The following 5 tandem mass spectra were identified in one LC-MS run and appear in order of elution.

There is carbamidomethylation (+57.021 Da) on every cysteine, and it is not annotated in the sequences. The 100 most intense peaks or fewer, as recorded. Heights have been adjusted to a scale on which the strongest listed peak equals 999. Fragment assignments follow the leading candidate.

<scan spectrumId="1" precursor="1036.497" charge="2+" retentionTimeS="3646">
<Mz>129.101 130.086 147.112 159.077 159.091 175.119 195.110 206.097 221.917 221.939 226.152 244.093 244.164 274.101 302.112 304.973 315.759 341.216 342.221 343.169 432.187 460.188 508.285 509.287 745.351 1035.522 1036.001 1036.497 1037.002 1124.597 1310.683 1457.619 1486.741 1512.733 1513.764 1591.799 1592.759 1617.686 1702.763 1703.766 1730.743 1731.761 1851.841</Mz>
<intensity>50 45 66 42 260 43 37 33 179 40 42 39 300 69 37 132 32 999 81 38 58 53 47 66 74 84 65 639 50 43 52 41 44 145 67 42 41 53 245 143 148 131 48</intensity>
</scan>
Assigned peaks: y1 = 147.112, y2 = 244.164, y3 = 341.216, y10 = 1124.597, y11 = 1310.683, y13 = 1512.733, b2 = 159.077, b3 = 274.101, b14 = 1617.686, y1-18 = 129.101, y1-17 = 130.086, y2-18 = 226.152, PP internal = 195.110, EN internal = 244.093, DW internal = 302.112, imm W = 159.091, y3+i = 342.221
Best match: SADWVSDWSSRPENIPPK selected as M+1 (confidence 0.99)
Modified residues: none
Chemical formula: C92H135N25O30
Bond coverage: 9 of 17
Source protein: BCL2/adenovirus E1B 19 kDa protein-interacting protein 3-like (Bnip3l, Q9Z2F7)
Protein positions: 136-153
Protein's organism: Mus musculus
Neutral mass: 2070.979 Da (M+1 peak)
Residues the ladder does not order: S1-A2, W4-V5, S6-D7, S9-N14

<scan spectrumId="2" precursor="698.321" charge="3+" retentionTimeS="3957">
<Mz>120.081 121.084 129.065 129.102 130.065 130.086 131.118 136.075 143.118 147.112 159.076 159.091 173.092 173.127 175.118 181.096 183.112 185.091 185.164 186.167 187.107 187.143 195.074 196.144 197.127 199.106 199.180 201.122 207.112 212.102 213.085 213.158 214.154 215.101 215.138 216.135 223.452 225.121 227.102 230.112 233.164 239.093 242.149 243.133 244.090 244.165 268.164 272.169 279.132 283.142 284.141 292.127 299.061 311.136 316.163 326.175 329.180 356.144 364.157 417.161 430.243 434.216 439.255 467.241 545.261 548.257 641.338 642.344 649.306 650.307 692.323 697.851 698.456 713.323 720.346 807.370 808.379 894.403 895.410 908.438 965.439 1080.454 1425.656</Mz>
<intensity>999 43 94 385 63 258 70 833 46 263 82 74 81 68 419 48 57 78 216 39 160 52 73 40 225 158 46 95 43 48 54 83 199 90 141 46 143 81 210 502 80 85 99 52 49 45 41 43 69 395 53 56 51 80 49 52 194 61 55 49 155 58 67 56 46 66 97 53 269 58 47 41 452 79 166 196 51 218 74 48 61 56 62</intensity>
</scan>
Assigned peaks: y1 = 175.118, y3 = 434.216, y4 = 548.257, y5 = 649.306, y6 = 720.346, y7 = 807.370, y8 = 894.403, y9 = 965.439, y10 = 1080.454, b2 = 230.112, b3 = 329.180, b2-18 = 212.102, b2-17 = 213.085, b5-18 = 545.261, SDVD internal = 417.161, imm F = 120.081, imm F+i = 121.084, y5+i = 650.307, y7+i = 808.379, y8+i = 895.410
Best match: TQVFSFSDVDASSATNMQR selected as M+2 (confidence 0.99)
Modified residues: none
Chemical formula: C87H135N25O33S
Bond coverage: 11 of 18
Neutral mass: 2091.941 Da (M+2 peak)
Residues the ladder does not order: T1-Q2, F4-V9, M17-Q18

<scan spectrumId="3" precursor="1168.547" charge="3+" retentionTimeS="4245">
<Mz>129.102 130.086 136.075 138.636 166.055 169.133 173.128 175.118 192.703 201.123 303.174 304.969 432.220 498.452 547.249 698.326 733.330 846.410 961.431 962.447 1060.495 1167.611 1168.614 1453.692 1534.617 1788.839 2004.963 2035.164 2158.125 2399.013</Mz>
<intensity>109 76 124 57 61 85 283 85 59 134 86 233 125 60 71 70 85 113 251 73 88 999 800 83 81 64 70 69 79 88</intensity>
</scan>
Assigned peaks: y1 = 175.118, y2 = 303.174, y3 = 432.220, y4 = 547.249, y5 = 733.330, y6 = 846.410, y7 = 961.431, y8 = 1060.495, b2 = 201.123, b12 = 1453.692, a2 = 173.128, imm Y = 136.075
Best match: TVYTGIDHHWKDPVFATCGQQVDIWDEQR selected as M+2 (confidence 0.90)
Modified residues: only the fixed ones
Chemical formula: C156H225N43O48S
Bond coverage: 10 of 28
Source protein: DDB1- and CUL4-associated factor 13 (Dcaf13, Q6PAC3)
Protein positions: 157-185
Protein's organism: Mus musculus
Neutral mass: 3502.619 Da (M+2 peak)
Residues the ladder does not order: T1-V2, Y3-D12, P13-Q21

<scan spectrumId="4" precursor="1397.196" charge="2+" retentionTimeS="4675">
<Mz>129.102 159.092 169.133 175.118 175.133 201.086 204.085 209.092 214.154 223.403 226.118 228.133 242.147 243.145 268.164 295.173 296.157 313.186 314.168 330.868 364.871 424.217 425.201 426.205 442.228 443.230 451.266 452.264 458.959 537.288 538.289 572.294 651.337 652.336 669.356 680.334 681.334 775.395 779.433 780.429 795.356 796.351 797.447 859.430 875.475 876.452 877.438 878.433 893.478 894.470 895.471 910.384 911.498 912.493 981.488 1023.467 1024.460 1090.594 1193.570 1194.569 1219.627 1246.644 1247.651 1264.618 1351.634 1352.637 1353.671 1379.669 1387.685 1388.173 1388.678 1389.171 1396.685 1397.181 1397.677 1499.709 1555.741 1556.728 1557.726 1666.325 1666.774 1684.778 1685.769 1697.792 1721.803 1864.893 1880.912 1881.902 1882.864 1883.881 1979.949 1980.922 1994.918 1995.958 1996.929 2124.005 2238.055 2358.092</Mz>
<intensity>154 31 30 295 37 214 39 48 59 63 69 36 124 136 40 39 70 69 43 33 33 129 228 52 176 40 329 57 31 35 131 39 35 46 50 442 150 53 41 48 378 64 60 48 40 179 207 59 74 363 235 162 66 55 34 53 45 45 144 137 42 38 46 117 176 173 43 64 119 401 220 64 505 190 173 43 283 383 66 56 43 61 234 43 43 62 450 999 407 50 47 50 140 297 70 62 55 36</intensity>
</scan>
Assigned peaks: y1 = 175.118, y3 = 451.266, y5 = 680.334, y6 = 795.356, y7 = 910.384, y8 = 1023.467, y10 = 1193.570, y11 = 1264.618, y12 = 1351.634, y14 = 1555.741, y15 = 1684.778, y17 = 1880.912, y18 = 1994.918, b2 = 242.147, b3 = 313.186, b4 = 442.228, b6 = 669.356, b7 = 797.447, b8 = 911.498, y15-18 = 1666.774, b3-18 = 295.173, b3-17 = 296.157, b4-18 = 424.217, b4-17 = 425.201, b5-17 = 538.289, b6-18 = 651.337, b6-17 = 652.336, b7-18 = 779.433, b7-17 = 780.429, b8-18 = 893.478, b8-17 = 894.470, b10-17 = 1090.594, b11-17 = 1219.627, b17-17(2+) = 876.452, a2 = 214.154, precursor-17(2+) = 1387.685, AE internal = 201.086, LN internal = 228.133, NK internal = 243.145, LAE internal = 314.168, b4-17+i = 426.205, b4+i = 443.230, y5+i = 681.334, b8-17+i = 895.471, y10+i = 1194.569, y12+i = 1352.637, y15+i = 1685.769, y17+i = 1881.902
Best match: QLAELNKNPVEGFSAGLIDDNDLYR selected as M+2 (confidence 0.99)
Modified residues: none
Chemical formula: C122H191N33O42
Bond coverage: 17 of 24
Source protein: Ubiquitin-conjugating enzyme E2 G1 (Ube2g1, P62254)
Protein positions: 13-37
Protein's organism: Mus musculus
Neutral mass: 2792.377 Da (M+2 peak)
Residues the ladder does not order: Q1-L2, L5-N6, P9-V10, G12-F13, G16-L17, N21-D22, L23-Y24

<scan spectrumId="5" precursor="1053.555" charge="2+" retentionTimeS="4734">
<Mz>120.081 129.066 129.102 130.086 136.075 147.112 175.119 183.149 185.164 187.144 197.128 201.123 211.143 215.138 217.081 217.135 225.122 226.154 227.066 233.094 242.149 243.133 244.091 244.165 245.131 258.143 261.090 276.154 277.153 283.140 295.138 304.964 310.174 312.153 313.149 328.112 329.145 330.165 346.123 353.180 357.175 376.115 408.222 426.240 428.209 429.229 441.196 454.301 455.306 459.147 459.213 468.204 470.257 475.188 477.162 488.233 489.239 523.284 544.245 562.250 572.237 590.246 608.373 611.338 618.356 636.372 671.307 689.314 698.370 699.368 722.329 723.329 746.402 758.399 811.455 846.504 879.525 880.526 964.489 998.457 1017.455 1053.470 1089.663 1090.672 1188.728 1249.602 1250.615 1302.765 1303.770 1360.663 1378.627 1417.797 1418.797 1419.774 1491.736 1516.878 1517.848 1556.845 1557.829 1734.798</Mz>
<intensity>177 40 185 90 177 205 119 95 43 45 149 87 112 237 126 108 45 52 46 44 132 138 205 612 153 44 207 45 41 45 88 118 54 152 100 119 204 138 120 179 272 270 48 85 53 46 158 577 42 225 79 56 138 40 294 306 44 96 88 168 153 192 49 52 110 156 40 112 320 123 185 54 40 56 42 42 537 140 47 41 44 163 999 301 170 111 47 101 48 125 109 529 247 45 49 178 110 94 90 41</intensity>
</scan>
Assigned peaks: y1 = 147.112, y2 = 244.165, y4 = 454.301, y8 = 879.525, y10 = 1089.663, y11 = 1188.728, y12 = 1302.765, y13 = 1417.797, y14 = 1516.878, b2 = 261.090, b3 = 376.115, b4 = 477.162, b5 = 590.246, b6 = 689.314, b9 = 1017.455, y1-18 = 129.102, y1-17 = 130.086, y2-18 = 226.154, b5-18 = 572.237, b6-18 = 671.307, a2 = 233.094, a5 = 562.250, PL-28 internal = 183.149, TL-28 internal = 187.144, VP internal = 197.128, PL internal = 211.143, TL internal = 215.138, DT internal = 217.081, PNT-18 internal = 295.138, DTL-18 internal = 312.153, PNT internal = 313.149, EDT-18 internal = 328.112, VN(+0.98)N internal = 329.145, DTL internal = 330.165, EDT internal = 346.123, VN(+0.98)NV internal = 428.209, DTLV internal = 429.229, PLPNT internal = 523.284, PLPNTL internal = 636.372, y4+i = 455.306, y8+i = 880.526, y10+i = 1090.672, y12+i = 1303.770, y13+i = 1418.797
Best match: MEDTLVN(+0.98)NVPLPNTLPLPK (confidence 0.95); alternatively MEDTLVNN(+0.98)VPLPNTLPLPK (confidence 0.05)
Modified residues: deamidation on N7
Chemical formula: C94H156N22O30S
Bond coverage: 12 of 18
Source protein: Protein PRRC2C (Prrc2c, Q3TLH4)
Protein positions: 2160-2178
Protein's organism: Mus musculus
Neutral mass: 2105.095 Da
Residues the ladder does not order: M1-E2, P10-L11, P12-L15, P16-L17

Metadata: This sample is of Mus musculus origin. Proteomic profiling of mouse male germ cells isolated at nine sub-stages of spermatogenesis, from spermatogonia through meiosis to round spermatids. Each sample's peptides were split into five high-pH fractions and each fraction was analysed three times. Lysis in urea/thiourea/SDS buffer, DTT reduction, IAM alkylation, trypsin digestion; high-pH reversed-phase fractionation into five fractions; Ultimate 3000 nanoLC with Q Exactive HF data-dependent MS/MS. Sample details: material: male germ cells; fraction: fraction 2. The digest was prepared with trypsin. Spectra were acquired by HCD fragmentation; the instrument was Q Exactive HF.